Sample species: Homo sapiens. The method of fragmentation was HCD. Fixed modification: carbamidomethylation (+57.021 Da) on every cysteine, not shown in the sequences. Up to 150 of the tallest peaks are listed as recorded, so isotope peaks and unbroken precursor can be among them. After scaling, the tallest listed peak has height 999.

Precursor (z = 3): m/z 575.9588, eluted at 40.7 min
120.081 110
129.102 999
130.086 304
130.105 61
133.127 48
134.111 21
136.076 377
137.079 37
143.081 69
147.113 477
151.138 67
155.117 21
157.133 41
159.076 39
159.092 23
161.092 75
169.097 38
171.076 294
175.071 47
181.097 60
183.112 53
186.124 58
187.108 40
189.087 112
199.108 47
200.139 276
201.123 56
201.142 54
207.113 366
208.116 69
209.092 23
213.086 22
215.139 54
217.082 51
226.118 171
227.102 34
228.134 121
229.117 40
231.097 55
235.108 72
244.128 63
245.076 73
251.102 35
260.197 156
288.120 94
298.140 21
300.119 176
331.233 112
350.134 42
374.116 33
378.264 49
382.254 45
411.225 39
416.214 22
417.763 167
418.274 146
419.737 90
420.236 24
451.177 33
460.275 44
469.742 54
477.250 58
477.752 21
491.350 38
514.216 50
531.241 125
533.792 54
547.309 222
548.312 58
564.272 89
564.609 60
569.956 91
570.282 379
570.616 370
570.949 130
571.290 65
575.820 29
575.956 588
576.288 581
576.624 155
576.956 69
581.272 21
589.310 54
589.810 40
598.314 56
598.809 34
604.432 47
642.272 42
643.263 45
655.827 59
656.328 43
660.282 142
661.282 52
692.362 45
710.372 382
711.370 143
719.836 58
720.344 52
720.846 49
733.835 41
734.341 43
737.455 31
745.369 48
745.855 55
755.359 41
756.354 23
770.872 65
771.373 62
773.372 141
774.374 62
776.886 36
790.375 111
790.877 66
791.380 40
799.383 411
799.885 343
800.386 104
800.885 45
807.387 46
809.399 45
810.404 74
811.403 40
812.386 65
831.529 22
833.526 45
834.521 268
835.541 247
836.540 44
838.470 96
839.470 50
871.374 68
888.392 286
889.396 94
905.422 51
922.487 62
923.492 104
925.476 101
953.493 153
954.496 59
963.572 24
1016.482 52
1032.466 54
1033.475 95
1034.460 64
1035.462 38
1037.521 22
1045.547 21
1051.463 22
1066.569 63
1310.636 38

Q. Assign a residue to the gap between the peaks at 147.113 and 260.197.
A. The distance between the peaks is 113.084, which fits the residue mass of leucine or isoleucine (L/I), 113.084.

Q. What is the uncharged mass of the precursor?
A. 1724.855 Da, obtained as 3 × (m/z − 1.00728).

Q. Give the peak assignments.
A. 129.102 (y1-H2O); 130.086 (y1-NH3); 130.105 (y1-H2O isotope); 136.076 (immonium Y); 137.079 (immonium Y isotope); 147.113 (y1); 159.076 (internal GT); 169.097 (b2-NH3); 186.124 (b2); 189.087 (internal SE-CO); 201.123 (internal LD-CO); 213.086 (internal TE-H2O); 217.082 (internal SE); 229.117 (internal LD); 231.097 (internal TE); 244.128 (internal DK); 245.076 (internal ED); 251.102 (internal YS); 260.197 (y2); 288.120 (internal GTE); 331.233 (y3); 374.116 (internal EDE); 411.225 (y7-NH3++); 416.214 (b4); 419.737 (y7++); 420.236 (y7++ isotope); 460.275 (y4); 477.250 (y8++); 477.752 (y8++ isotope); 514.216 (b5-NH3); 531.241 (b5); 533.792 (y9++); 547.309 (y5); 548.312 (y5 isotope); 569.956 (parent-H2O+++); 570.282 (parent-NH3+++); 570.616 (parent-NH3+++ isotope); 570.949 (parent-NH3+++ 2nd isotope); 575.956 (parent+++); 576.288 (parent+++ isotope); 576.624 (parent+++ 2nd isotope); 576.956 (parent+++ 3rd isotope); 581.272 (b10-H2O++); 589.310 (y10-H2O++); 589.810 (y10-H2O++ isotope); 598.314 (y10++); 642.272 (b6-H2O); 655.827 (y11++); 656.328 (y11++ isotope); 660.282 (b6); 661.282 (b6 isotope); 692.362 (y6-H2O); 710.372 (y6); 711.370 (y6 isotope); 733.835 (b13++); 734.341 (b13++ isotope); 745.369 (a7); 755.359 (b7-H2O); 770.872 (y13++); 771.373 (y13++ isotope); 773.372 (b7); 774.374 (b7 isotope); 790.375 (b14++); 790.877 (b14++ isotope); 791.380 (b14++ 2nd isotope); 799.383 (y14++); 799.885 (y14++ isotope); 800.386 (y14++ 2nd isotope); 800.885 (y14++ 3rd isotope); 838.470 (y7); 839.470 (y7 isotope); 871.374 (b8-NH3); 888.392 (b8); 889.396 (b8 isotope); 953.493 (y8); 954.496 (y8 isotope); 1016.482 (b9); 1066.569 (y9); 1310.636 (y11)

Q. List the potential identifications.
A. KGTEDELDKYSEALK 99%

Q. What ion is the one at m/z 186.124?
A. Ion b2 is the peak at m/z 186.124: the first 2 residues (KG), charge 1+.

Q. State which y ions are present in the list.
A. y1, y2, y3, y4, y5, y6, y7, y8, y9, y10, y11, y13 and y14.

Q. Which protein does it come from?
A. Tropomyosin alpha-3 chain (TPM3, P06753), residues 52 to 66; number of other genes with the same peptide: 1.